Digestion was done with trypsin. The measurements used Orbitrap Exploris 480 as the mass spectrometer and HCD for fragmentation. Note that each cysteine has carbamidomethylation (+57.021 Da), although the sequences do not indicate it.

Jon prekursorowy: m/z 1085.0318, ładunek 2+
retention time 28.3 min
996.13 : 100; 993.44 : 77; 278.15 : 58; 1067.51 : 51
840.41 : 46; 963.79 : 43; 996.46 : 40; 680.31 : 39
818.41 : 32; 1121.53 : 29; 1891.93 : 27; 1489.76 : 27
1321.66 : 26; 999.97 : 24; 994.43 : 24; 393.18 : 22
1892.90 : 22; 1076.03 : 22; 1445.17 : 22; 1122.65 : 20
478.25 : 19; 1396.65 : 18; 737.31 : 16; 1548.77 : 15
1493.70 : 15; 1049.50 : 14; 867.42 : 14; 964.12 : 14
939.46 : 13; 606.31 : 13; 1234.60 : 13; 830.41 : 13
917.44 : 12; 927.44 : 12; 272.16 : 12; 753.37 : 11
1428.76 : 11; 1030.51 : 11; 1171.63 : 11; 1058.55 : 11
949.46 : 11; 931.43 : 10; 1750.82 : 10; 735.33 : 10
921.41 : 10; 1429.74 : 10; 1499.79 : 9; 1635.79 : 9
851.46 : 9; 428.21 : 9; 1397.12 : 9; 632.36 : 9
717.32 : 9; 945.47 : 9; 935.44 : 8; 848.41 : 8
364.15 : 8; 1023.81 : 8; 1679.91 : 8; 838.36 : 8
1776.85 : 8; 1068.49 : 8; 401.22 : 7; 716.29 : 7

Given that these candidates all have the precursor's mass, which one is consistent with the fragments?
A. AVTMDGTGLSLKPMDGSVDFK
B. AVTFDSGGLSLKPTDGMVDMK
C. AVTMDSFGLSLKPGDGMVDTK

Option B.

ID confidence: 99%
Annotation: 272.16 -> b3, 278.15 -> y2, 364.15 -> internal-TFD, 393.18 -> y3, 401.22 -> b4-H2O, 680.31 -> y6, 717.32 -> b8-H2O, 735.33 -> b8, 818.41 -> y16(2+), 830.41 -> b9-H2O, 848.41 -> b9, 867.42 -> y17-NH3(2+), 917.44 -> b10-H2O, 935.44 -> b10, 949.46 -> y18(2+), 993.44 -> y9, 999.97 -> y19(2+), 1030.51 -> b11-H2O, 1049.50 -> y20(2+), 1076.03 -> prec-H2O(2+), 1121.53 -> y10, 1234.60 -> y11, 1321.66 -> y12, 1489.76 -> b15, 1548.77 -> y15, 1635.79 -> y16, 1750.82 -> y17, 1776.85 -> b18, 1891.93 -> b19